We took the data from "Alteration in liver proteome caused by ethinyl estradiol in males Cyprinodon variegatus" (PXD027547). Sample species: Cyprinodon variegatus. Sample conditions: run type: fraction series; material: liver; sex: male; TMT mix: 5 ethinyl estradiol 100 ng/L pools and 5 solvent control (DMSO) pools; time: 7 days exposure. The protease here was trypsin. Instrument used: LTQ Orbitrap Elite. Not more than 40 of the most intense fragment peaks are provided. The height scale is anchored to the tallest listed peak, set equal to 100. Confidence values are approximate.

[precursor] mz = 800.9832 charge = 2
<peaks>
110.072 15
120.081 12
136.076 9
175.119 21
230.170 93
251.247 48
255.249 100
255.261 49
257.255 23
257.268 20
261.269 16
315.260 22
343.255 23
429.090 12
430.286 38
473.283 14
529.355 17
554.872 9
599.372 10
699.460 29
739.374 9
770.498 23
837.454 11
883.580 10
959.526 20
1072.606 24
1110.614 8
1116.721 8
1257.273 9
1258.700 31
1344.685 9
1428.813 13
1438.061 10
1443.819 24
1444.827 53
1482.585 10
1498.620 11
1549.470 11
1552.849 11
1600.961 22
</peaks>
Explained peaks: 175.119 -> y1; 959.526 -> y9; 1072.606 -> y10; 1258.700 -> y12; 343.255 -> b1; 430.286 -> b2; 529.355 -> b3; 699.460 -> b5; 770.498 -> b6; 883.580 -> b7; 315.260 -> a1; 1600.961 -> precursor; 230.170 -> tag ion
Candidates, best first:
  [TMT6plex]-LSVLGAITSVQQR - 99%
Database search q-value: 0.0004; From protein: Eukaryotic peptide chain release factor subunit 1 (A0A3Q2E1M5); Measured neutral mass: 1599.952 Da